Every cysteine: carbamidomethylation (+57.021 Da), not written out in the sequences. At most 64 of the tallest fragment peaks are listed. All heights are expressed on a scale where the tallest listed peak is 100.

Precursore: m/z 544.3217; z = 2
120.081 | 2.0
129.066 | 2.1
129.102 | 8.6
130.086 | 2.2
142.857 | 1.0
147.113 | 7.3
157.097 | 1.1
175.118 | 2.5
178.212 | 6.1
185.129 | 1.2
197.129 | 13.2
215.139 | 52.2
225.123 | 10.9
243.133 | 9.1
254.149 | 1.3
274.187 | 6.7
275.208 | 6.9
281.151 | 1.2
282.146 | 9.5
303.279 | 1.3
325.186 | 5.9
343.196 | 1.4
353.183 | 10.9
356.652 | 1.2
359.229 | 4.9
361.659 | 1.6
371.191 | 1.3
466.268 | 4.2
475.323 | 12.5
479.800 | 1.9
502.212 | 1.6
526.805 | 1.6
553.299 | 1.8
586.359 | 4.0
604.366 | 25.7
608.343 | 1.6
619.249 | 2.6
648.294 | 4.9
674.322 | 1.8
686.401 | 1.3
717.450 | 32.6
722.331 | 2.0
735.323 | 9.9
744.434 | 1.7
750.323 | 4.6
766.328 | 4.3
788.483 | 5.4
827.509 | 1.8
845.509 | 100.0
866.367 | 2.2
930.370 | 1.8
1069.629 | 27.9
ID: EIGAIESLKK (99%)
Calculated mass: 1086.6285 Da
Mass error: +0.3 ppm
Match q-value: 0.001
Precursor neutral mass: 1086.629 Da
Order taken from the database: S7-L8
Ions assigned: y1 = 147.113, y2 = 275.208, y4 = 475.323, y5 = 604.366, y6 = 717.450, y6²⁺ = 359.229, y7 = 788.483, y8 = 845.509, y9²⁺ = 479.800, b2 = 243.133, b4 = 371.191, y1-H2O = 129.102, y1-NH3 = 130.086, y5-H2O = 586.359, b2-H2O = 225.123, b3-H2O = 282.146, b4-H2O = 353.183, b5-H2O = 466.268, a2 = 215.139, a4 = 343.196, int GA = 129.066, int AI = 185.129

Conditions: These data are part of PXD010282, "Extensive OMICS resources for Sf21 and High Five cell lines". Species in the dataset: Spodoptera frugiperda and Trichoplusia ni. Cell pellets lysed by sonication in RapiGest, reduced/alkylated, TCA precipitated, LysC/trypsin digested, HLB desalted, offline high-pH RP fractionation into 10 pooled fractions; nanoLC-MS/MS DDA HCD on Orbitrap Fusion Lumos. Sample details: strain: High Five; material: cells; extract: tryptic peptides, high pH reversed-phase prefractionated; method: MaxQuant Andromeda peak list, HCD FTMS. Protease for the digest: trypsin. The software merged each recognised isotope cluster into one peak at charge 1.